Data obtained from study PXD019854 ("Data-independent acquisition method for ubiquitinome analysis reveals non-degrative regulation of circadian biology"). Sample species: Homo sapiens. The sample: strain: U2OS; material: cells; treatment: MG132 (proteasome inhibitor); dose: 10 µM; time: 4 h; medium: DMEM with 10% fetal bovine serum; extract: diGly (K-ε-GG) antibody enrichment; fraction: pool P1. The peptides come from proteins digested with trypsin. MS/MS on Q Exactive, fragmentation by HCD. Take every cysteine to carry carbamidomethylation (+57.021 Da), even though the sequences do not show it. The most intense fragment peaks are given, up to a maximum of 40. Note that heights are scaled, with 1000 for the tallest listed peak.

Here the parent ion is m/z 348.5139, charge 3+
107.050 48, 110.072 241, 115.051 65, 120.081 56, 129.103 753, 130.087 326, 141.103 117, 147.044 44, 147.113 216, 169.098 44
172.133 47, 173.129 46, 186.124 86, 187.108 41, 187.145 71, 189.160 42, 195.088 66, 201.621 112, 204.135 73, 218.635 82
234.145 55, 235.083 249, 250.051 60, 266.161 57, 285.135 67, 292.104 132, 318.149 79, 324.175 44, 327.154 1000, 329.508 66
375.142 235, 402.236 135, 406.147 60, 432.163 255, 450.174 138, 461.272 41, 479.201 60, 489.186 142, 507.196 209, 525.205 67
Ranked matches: {"K(+114.04)DFHPASK": "90%"}
Chemical formula: C46H70N14O14
Precursor mass error: +0.3 ppm
Cleavages seen: 3 of 7
Measured neutral mass: 1042.520 Da
Assigned peaks:
129.10	y1-H2O
130.09	y1-NH3
110.07	immonium H
147.11	y1
402.24	y4
201.62	y4^2
120.08	immonium F
234.15	y2